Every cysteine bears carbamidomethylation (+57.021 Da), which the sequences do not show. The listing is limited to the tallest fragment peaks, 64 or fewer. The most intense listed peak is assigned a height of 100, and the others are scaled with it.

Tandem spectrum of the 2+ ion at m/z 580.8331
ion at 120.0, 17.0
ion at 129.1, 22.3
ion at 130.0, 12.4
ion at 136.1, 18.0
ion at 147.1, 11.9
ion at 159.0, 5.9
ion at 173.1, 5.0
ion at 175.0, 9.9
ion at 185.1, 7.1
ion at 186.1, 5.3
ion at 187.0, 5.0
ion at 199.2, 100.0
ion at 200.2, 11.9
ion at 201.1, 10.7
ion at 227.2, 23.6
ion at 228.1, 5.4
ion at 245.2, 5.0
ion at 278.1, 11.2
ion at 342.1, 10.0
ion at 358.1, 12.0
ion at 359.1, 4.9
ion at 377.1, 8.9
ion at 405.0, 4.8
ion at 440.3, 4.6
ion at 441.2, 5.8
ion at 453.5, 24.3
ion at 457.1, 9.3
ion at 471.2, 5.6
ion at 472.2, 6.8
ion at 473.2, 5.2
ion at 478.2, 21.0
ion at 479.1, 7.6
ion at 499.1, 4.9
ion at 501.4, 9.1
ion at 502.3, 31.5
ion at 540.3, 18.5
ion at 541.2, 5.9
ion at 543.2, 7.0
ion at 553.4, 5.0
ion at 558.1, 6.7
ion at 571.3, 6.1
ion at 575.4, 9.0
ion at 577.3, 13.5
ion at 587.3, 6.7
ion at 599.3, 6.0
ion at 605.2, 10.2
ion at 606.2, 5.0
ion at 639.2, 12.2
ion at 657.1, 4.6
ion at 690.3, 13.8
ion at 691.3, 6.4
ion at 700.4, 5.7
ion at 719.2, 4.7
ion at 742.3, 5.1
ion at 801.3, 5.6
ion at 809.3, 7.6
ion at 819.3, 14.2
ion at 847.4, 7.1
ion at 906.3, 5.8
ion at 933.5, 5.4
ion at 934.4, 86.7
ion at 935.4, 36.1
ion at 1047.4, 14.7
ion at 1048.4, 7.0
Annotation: 147.1 y1 | 278.1 y2 | 377.1 y3 | 478.2 y4 | 577.3 y5 | 690.3 y6 | 819.3 y7 | 934.4 y8 | 1047.4 y9 | 227.2 b2 | 342.1 b3 | 471.2 b4 | 129.1 y1-H2O | 801.3 y7-H2O | 199.2 a2 | 479.1 y4 iso1 | 691.3 y6 iso1 | 935.4 y8 iso1 | 1048.4 y9 iso1
Call: IIDELVTVMK (secure, 99%)
Monoisotopic mass: 1159.6522 Da | Mass error: -0.5 ppm | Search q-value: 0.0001 | Protein match: Transcription factor HNF-4 homolog (Hnf4, P49866) | Protein positions: 361-370 | Residues whose order the peaks leave open: none

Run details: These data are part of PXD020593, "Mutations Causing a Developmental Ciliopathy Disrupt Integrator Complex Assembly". Organisms in this study: Drosophila melanogaster and Homo sapiens. The sample: strain: S2. The proteins underwent trypsin digestion. MS used: Orbitrap Fusion. Fragment masses are of low resolution, good to about 0.5 m/z.